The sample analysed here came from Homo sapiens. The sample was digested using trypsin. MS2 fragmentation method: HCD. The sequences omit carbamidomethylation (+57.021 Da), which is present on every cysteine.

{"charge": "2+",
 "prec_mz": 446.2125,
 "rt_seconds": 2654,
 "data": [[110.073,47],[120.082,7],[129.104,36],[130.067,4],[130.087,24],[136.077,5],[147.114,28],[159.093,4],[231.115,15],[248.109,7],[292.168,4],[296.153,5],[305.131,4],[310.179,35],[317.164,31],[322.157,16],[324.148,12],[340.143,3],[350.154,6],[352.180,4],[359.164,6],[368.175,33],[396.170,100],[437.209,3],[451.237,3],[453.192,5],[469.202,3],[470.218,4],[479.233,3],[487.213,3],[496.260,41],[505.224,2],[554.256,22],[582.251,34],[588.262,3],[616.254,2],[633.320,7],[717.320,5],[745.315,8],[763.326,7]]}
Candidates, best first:
  [Gln->pyro-Glu]-QFHWYK [95%]
Molecular formula: C46H54N10O9
Calculated monoisotopic mass: 890.4075 Da
Organism: Homo sapiens
Measured neutral mass: 890.410 Da
Matched peaks:
m/z 147.114: y1
m/z 310.179: y2
m/z 496.260: y3
m/z 633.320: y4
m/z 317.164: y4^2
m/z 396.170: b3
m/z 582.251: b4
m/z 745.315: b5
m/z 129.104: y1-H2O
m/z 130.087: y1-NH3
m/z 292.168: y2-H2O
m/z 479.233: y3-NH3
m/z 231.115: a2
m/z 368.175: a3
m/z 554.256: a4
m/z 717.320: a5
m/z 437.209: precursor-H2O^2
m/z 296.153: internal HW-CO
m/z 322.157: internal WY-CO
m/z 324.148: internal HW
m/z 350.154: internal WY
m/z 487.213: internal HWY
m/z 110.073: Imm-H
m/z 120.082: Imm-F
m/z 136.077: Imm-Y
m/z 159.093: Imm-W